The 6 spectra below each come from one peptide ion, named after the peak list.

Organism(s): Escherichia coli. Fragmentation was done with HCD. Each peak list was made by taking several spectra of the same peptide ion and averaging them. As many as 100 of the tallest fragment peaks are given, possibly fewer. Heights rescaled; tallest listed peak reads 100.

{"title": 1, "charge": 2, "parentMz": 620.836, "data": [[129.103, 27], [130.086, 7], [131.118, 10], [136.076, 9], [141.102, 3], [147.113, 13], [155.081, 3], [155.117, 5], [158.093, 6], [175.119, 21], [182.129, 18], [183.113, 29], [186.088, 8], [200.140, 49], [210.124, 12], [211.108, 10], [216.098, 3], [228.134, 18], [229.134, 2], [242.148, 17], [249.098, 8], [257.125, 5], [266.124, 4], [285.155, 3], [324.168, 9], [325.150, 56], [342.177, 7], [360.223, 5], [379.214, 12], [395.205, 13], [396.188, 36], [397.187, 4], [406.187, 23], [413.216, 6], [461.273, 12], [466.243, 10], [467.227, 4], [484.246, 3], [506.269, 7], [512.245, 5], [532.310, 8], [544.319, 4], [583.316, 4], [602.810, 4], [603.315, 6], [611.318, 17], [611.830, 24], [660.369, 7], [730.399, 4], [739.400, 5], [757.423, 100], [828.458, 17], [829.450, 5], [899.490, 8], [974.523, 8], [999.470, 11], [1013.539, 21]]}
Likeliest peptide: QVNAAPGAATGGVK (0.99)
Formula: C52H89N17O18
Marked peaks: 147.113 y1, 360.223 y4, 461.273 y5, 532.310 y6, 660.369 y8, 757.423 y9, 379.214 y9 2+, 828.458 y10, 899.490 y11, 1013.539 y12, 228.134 b2, 342.177 b3, 413.216 b4, 129.103 y1-H2O, 130.086 y1-NH3, 210.124 b2-H2O, 211.108 b2-NH3, 324.168 b3-H2O, 325.150 b3-NH3, 395.205 b4-H2O, 396.188 b4-NH3, 466.243 b5-H2O, 467.227 b5-NH3, 200.140 a2, 611.830 p-H2O 2+, 155.081 internal PG, 158.093 internal NA-CO, 186.088 internal NA, 216.098 internal TGG, 257.125 internal NAA, 285.155 internal VNA, 229.134 b2 isotope, 397.187 b4-NH3 isotope, 829.450 y10 isotope

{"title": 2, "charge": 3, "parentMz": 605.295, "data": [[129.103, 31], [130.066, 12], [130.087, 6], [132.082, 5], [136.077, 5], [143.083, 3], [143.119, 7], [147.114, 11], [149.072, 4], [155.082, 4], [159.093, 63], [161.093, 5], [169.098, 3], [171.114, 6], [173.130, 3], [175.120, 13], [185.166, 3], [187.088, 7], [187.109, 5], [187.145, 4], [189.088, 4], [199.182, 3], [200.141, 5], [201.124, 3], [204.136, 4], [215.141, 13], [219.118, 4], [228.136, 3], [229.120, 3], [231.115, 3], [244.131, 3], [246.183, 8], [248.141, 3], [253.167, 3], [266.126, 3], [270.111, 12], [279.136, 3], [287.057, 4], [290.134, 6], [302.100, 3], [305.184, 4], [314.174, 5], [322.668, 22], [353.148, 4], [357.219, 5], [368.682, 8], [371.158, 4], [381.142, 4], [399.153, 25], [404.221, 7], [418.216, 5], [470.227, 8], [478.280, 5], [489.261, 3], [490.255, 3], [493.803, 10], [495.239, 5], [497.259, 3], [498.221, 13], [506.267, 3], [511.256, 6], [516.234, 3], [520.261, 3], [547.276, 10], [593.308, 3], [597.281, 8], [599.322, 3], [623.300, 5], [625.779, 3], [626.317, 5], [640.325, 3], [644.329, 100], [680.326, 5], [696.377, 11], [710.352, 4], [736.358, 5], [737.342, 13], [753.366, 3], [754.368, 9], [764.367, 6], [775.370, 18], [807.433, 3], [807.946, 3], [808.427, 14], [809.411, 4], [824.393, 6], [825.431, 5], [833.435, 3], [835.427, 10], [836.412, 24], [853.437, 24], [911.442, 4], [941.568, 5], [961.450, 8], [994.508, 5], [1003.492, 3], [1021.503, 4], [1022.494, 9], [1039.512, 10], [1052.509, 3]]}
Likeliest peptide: QFVHQGGVWMPGDEVK (0.99)
Formula: C82H120N22O23S
Marked peaks: 147.114 y1, 246.183 y2, 490.255 y4, 547.276 y5, 644.329 y6, 322.668 y6 2+, 775.370 y7, 961.450 y8, 640.325 b5, 754.368 b7, 853.437 b8, 1039.512 b9, 520.261 b9 2+, 129.103 y1-H2O, 130.087 y1-NH3, 357.219 y3-H2O, 626.317 y6-H2O, 495.239 b4-NH3, 623.300 b5-NH3, 680.326 b6-NH3, 736.358 b7-H2O, 737.342 b7-NH3, 368.682 b7-H2O 2+, 835.427 b8-H2O, 836.412 b8-NH3, 418.216 b8-H2O 2+, 1021.503 b9-H2O, 1022.494 b9-NH3, 511.256 b9-H2O 2+, 248.141 a2, 825.431 a8, 155.082 internal PG, 201.124 internal EV-CO, 229.120 internal EV, 266.126 internal HQ, 270.111 internal PGD, 302.100 internal GDE, 399.153 internal PGDE, 498.221 internal PGDEV, 159.093 Imm-W

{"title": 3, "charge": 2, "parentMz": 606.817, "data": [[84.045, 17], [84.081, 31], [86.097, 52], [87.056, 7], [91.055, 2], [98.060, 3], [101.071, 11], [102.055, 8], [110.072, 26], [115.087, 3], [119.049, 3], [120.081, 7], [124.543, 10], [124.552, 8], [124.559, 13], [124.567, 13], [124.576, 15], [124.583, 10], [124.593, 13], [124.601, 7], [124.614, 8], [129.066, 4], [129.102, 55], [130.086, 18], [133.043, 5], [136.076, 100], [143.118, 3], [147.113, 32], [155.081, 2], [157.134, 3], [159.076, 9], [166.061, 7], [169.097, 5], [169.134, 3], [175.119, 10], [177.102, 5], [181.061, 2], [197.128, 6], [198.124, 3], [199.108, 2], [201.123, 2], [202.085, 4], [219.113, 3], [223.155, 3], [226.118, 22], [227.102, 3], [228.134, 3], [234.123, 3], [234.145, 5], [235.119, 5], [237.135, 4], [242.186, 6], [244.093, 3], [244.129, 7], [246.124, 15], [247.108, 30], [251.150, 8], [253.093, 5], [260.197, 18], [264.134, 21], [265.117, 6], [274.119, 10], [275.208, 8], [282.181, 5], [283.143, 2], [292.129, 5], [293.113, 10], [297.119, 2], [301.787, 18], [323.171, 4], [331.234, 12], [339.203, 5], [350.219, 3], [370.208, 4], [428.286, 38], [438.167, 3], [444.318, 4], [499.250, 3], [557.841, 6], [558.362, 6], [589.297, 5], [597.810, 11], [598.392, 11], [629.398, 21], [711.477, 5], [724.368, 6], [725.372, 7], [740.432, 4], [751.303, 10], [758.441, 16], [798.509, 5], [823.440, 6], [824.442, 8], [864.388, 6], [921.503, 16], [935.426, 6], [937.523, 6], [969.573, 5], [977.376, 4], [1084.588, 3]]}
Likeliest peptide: QYYEANLALK (0.99)
Formula: C56H85N13O17
Marked peaks: 147.113 y1, 260.197 y2, 331.234 y3, 444.318 y4, 558.362 y5, 629.398 y6, 758.441 y7, 921.503 y8, 292.129 b2, 129.102 y1-H2O, 130.086 y1-NH3, 242.186 y2-H2O, 740.432 y7-H2O, 274.119 b2-H2O, 438.167 b3-NH3, 751.303 b6-H2O, 864.388 b7-H2O, 935.426 b8-H2O, 101.071 a1, 264.134 a2, 597.810 p-H2O 2+, 370.208 internal ANLA, 84.045 Imm-E-H2O, 84.081 Imm-K-NH3, 86.097 Imm-L/I, 87.056 Imm-N, 102.055 Imm-E, 136.076 Imm-Y

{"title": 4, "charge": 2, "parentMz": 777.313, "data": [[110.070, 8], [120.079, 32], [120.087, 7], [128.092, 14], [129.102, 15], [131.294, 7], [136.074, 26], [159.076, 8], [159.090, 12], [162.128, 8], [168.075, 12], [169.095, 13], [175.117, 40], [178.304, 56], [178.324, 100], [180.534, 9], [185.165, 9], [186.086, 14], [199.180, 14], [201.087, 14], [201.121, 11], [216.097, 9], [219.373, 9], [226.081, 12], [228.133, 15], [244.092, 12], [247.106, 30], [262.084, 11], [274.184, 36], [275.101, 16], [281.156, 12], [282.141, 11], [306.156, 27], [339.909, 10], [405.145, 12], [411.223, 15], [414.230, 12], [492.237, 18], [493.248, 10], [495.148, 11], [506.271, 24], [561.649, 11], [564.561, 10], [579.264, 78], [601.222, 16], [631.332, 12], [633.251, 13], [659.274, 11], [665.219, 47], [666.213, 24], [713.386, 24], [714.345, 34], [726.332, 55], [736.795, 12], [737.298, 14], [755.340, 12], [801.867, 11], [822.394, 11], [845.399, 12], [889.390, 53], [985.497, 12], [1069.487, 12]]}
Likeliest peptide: Q[Gln->pyro-Glu]YENM[Oxidation]YFSWMR (0.99)
Formula: C71H92N16O20S2
Marked peaks: 175.117 y1, 306.156 y2, 492.237 y3, 579.264 y4, 726.332 y5, 889.390 y6, 275.101 b2, 665.219 b5, 601.222 b5-CH4SO, 247.106 a2, 120.079 Imm-F, 136.074 Imm-Y, 159.090 Imm-W, 493.248 y3 isotope, 666.213 b5 isotope

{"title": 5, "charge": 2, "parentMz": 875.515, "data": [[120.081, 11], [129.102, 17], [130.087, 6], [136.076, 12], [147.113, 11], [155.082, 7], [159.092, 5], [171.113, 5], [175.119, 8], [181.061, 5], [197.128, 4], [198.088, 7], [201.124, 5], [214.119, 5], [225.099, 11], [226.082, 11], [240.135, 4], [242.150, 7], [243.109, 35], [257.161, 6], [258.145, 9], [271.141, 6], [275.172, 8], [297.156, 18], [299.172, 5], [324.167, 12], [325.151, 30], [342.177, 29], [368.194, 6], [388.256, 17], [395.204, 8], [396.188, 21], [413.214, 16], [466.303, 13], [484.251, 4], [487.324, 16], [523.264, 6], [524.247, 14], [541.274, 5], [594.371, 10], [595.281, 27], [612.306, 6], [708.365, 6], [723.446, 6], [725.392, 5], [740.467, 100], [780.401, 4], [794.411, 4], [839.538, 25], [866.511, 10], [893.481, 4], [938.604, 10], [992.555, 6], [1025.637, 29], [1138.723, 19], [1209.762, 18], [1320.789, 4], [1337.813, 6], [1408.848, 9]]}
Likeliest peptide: QNVAQALSVVPGVVLQK (0.99)
Formula: C78H136N22O23
Marked peaks: 147.113 y1, 275.172 y2, 388.256 y3, 487.324 y4, 740.467 y7, 839.538 y8, 938.604 y9, 1025.637 y10, 1138.723 y11, 1209.762 y12, 1337.813 y13, 1408.848 y14, 243.109 b2, 342.177 b3, 413.214 b4, 541.274 b5, 612.306 b6, 725.392 b7, 129.102 y1-H2O, 130.087 y1-NH3, 257.161 y2-H2O, 258.145 y2-NH3, 723.446 y7-NH3, 1320.789 y13-NH3, 225.099 b2-H2O, 226.082 b2-NH3, 324.167 b3-H2O, 325.151 b3-NH3, 395.204 b4-H2O, 396.188 b4-NH3, 523.264 b5-H2O, 524.247 b5-NH3, 595.281 b6-NH3, 708.365 b7-NH3, 794.411 b8-H2O, 893.481 b9-H2O, 992.555 b10-H2O, 866.511 p-H2O 2+, 155.082 internal PG, 171.113 internal VA, 197.128 internal VP, 201.124 internal LS, 214.119 internal NV, 242.150 internal LQ, 271.141 internal AQA, 299.172 internal VAQ, 466.303 internal PGVVL

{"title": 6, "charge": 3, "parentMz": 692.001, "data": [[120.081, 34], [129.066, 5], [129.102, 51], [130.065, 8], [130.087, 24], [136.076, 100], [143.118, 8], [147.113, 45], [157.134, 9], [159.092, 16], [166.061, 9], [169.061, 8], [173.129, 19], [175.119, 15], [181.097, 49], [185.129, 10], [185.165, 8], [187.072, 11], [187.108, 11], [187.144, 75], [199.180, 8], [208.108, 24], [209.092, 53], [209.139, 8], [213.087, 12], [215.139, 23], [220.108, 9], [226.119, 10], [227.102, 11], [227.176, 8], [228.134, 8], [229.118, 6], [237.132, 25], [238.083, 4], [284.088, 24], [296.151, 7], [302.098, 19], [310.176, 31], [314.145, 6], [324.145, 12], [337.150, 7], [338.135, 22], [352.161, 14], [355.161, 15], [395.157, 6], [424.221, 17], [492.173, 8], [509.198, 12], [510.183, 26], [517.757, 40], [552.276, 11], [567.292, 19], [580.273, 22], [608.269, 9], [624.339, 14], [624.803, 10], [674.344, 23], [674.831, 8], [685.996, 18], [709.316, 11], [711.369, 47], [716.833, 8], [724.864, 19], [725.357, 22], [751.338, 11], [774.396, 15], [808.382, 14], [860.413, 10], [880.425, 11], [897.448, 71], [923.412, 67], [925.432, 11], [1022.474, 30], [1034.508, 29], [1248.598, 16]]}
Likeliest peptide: QPEGDVTVDVHWSSLNYK (0.99)
Formula: C92H136N24O31
Marked peaks: 147.113 y1, 310.176 y2, 424.221 y3, 624.339 y5, 711.369 y6, 897.448 y7, 1034.508 y8, 517.757 y8 2+, 567.292 y9 2+, 1248.598 y10, 624.803 y10 2+, 674.344 y11 2+, 724.864 y12 2+, 774.396 y13 2+, 226.119 b2, 355.161 b3, 129.102 y1-H2O, 130.087 y1-NH3, 880.425 y7-NH3, 208.108 b2-H2O, 209.092 b2-NH3, 337.150 b3-H2O, 338.135 b3-NH3, 395.157 b4-NH3, 509.198 b5-H2O, 510.183 b5-NH3, 608.269 b6-H2O, 709.316 b7-H2O, 808.382 b8-H2O, 923.412 b9-H2O, 1022.474 b10-H2O, 580.273 b11-H2O 2+, 716.833 b13-H2O 2+, 685.996 p-H2O 3+, 169.061 internal EG-H2O, 187.072 internal EG, 209.139 internal VH-CO, 227.102 internal PE, 228.134 internal LN, 237.132 internal VH, 284.088 internal EGD-H2O, 296.151 internal HW-CO, 302.098 internal EGD, 324.145 internal HW, 352.161 internal DVH, 136.076 Imm-Y, 159.092 Imm-W, 725.357 y12 2+ isotope